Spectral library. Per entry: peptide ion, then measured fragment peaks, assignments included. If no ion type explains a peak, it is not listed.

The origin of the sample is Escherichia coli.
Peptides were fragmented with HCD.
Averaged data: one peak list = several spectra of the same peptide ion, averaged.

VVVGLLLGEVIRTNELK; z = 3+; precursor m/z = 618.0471
129.1027	17	y1-H2O
130.0867	12	y1-NH3
147.1132	22	y1
171.1496	100	a2
185.1653	15	int(VI-CO)
199.1446	60	b2
199.1784	10	int(LL-CO)
213.1602	11	int(VI)
227.1760	6	int(LL)
244.0935	18	int(NE)
256.1664	5	int(VVG)
260.1977	20	y2
294.1556	7	y5-NH3++
383.2713	11	int(VGLL)
579.8289	17	y10++
636.3716	26	y11++
692.9128	26	y12++
760.4315	8	y6
777.9659	34	y14++
827.5018	46	y15++
873.5184	9	y7
972.5872	8	y8
1101.6284	6	y9
1141.6281	6	y10-NH3
1158.6505	49	y10
1271.7365	24	y11
1384.8145	5	y12
Chance of being right: 99%

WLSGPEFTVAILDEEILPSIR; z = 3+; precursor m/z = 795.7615
175.1197	19	y1
183.1499	10	int(LP-CO)
185.1292	6	int(AI)
199.1088	7	int(PE-CO)
211.1449	8	int(LP)
215.1401	16	int(EI-CO)
217.0828	5	int(DE-CO)
227.1033	18	int(PE)
229.1190	15	int(LD)
243.1345	6	int(EI)
245.0776	13	int(DE)
259.0931	8	int(EE)
272.1772	15	a2
284.1253	6	int(GPE)
300.1705	6	b2
358.1628	6	int(LDE)
374.1209	11	int(DEE)
455.2661	15	y4-NH3
472.2895	100	y4
585.3747	44	y5
698.4597	30	y6
789.3844	5	a7
817.3905	5	b7
827.5048	20	y7
900.4276	8	b8-H2O
918.4388	6	b8
956.5461	18	y8
999.5008	6	b9-H2O
1017.5110	9	b9
1070.5354	8	b10-H2O
1071.5684	39	y9
1088.5448	18	b10
1183.6143	5	b11-H2O
1184.6520	19	y10
1201.6292	12	b11
1297.7328	6	y11
Chance of being right: 99%

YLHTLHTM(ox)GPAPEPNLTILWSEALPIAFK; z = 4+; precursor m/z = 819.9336
227.1769	13	int(IL)
228.1360	25	int(NL)
294.1828	20	y2
325.1893	22	int(PNL)
365.2200	33	y3
414.2155	11	b3
575.3580	100	y5
619.8047	38	b11++
630.6503	13	b17+++
688.4414	26	y6
732.8529	96	b13++
759.4771	28	y7
838.4011	55	b15++
888.5210	29	y8
894.9447	18	b16++
936.4651	58	b17-H2O++
945.4681	25	b17++
975.5555	72	y9
993.0023	20	b18-H2O++
993.5052	26	b18-NH3++
1002.0066	15	b18++
1002.5152	21	b18++ 13C
1058.5555	20	b19++
1161.6364	56	y10
1238.6019	39	b11
1274.7169	30	y11
1464.6982	25	b13
1465.7008	27	b13 13C
Chance of being right: 98%

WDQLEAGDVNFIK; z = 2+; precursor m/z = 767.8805
120.0810	31	immonium F
129.1025	27	y1-H2O
130.0864	19	y1-NH3
147.1129	34	y1
159.0918	100	immonium W
187.1075	7	int(DV-CO)
214.1188	9	int(VN)
214.1548	12	int(QL-CO)
215.1025	10	int(DV)
225.1231	9	int(LE-H2O)
234.1233	7	int(NF-CO)
242.1496	10	int(QL)
243.1339	7	int(LE)
260.1968	19	y2
262.1183	11	int(NF)
302.1138	33	b2
357.1756	10	int(DQL)
361.1875	9	int(VNF)
407.2653	17	y3
413.1450	28	b3-NH3
430.1718	42	b3
504.2817	7	y4-NH3
521.3089	25	y4
526.2294	9	b4-NH3
543.2554	7	b4
608.3214	10	y11-H2O++
620.3773	28	y5
735.4016	7	y6
792.4257	35	y7
863.4632	50	y8
974.4944	14	y9-H2O
975.4857	7	y9-NH3
992.5046	46	y9
1105.5912	24	y10
1216.6156	7	y11-NH3
Chance of being right: 99%